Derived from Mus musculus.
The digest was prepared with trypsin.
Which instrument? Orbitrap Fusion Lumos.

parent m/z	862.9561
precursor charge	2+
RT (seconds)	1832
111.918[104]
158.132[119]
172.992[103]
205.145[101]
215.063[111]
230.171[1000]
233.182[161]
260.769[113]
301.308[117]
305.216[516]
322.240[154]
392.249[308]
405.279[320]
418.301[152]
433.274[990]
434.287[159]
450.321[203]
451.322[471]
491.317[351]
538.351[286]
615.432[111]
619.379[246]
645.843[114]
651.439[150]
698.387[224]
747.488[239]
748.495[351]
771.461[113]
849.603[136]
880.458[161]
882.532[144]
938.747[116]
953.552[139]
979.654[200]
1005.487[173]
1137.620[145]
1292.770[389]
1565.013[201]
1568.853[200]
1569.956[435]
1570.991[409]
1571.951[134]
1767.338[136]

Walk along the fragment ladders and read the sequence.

The uncharged mass of the precursor at m/z 862.9561 (2+) is 1723.898 Da.

y ladder from the C-terminus, baseline water + proton = 19.018:
y1 451.322: +432.304 = K(+304.21)
y2 538.351: +87.029 = S
y3 698.387: +160.036 = C(+57.02)
y5 1005.487: +307.100 = a gap consistent with C(+57.02) + F
From the last y ion up to MH+: 719.42 = a stretch that the mass alone does not identify

Series: b; read from: N-terminus; start: a proton (1.007):
b1 392.249: +391.242 = S with the terminal +304.21
b2 491.317: +99.068 = V
b3 619.379: +128.062 = Q
b5 880.458: +261.079 = a gap consistent with C(+57.02) + T, or M(+15.99) + N

Between the cleavages of b 619.379 and y 1005.487, by the precursor mass: 101.05 = T
Between the cleavages of b 880.458 and y 1005.487, by the precursor mass: 160.03 = C(+57.02)
Between the cleavages of b 880.458 and y 698.387, by the precursor mass: 147.07 = F

This spectrum was matched to [+304.2071]-SVQTC[+57.0215]FC[+57.0215]SK[+304.2071], which has a computed mass of 1723.888 Da.

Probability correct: 99%
Fragment matches: 305.216 [cleaved tag], 392.249 [b1], 451.322 [y1], 491.317 [b2], 538.351 [y2], 619.379 [b3], 698.387 [y3], 880.458 [b5], 1005.487 [y5]